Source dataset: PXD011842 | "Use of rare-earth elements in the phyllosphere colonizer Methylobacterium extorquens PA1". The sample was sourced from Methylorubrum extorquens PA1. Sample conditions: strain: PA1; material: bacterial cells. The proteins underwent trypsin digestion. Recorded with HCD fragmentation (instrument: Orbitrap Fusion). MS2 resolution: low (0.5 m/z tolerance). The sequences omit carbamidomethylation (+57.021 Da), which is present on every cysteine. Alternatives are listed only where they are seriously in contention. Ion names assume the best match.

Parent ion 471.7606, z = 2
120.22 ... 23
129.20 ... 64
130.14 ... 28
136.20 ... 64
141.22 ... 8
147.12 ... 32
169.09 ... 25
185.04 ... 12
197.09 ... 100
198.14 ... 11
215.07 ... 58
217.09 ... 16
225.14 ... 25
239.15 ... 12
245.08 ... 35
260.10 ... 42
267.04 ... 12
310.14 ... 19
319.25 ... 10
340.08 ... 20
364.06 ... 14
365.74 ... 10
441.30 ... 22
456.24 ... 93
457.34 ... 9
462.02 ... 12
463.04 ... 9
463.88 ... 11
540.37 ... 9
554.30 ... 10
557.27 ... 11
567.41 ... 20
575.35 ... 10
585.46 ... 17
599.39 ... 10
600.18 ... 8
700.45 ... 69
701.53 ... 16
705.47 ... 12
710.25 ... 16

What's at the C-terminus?
K (lysine).

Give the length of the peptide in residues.
Its length is 8 residues.

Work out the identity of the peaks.
| m/z | ion |
|---|---|
| 147.12 | y1 |
| 260.10 | y2 |
| 456.24 | y4 |
| 585.46 | y5 |
| 700.45 | y6 |
| 129.20 | y1-H2O |
| 225.14 | b2-H2O |
| 340.08 | b3-H2O |
| 215.07 | a2 |
| 457.34 | y4 isotope |
| 701.53 | y6 isotope |

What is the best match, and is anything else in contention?
EIDEPVLK
ID confidence: very high, 99%

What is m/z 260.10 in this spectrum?
m/z 260.10 represents y2, namely the last 2 residues (LK), charge 1+.

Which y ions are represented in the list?
y1, y2, y4, y5 and y6.